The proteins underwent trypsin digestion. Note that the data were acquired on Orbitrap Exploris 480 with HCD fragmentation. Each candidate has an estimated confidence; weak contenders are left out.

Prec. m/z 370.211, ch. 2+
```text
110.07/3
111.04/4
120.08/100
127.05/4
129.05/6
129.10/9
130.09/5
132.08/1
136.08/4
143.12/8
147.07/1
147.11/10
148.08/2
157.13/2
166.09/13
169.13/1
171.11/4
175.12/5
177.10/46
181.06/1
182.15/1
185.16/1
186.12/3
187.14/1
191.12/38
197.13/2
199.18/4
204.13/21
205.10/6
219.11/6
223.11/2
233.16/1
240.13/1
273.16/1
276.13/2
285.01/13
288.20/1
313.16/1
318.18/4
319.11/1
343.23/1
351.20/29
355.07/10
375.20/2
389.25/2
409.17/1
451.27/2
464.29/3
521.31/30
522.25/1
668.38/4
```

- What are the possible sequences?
  AFGIFGK
Confidence: 99%

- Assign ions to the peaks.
  120.08 → immonium F
129.10 → y1-H2O
130.09 → y1-NH3
143.12 → GI-CO internal
147.11 → y1
171.11 → GI internal
177.10 → FG-CO internal
186.12 → y2-H2O
191.12 → a2
204.13 → y2
205.10 → FG internal
219.11 → b2
276.13 → b3
318.18 → FGI internal
351.20 → y3
375.20 → GIFG internal
464.29 → y4
521.31 → y5
668.38 → y6

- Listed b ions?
  b2 and b3.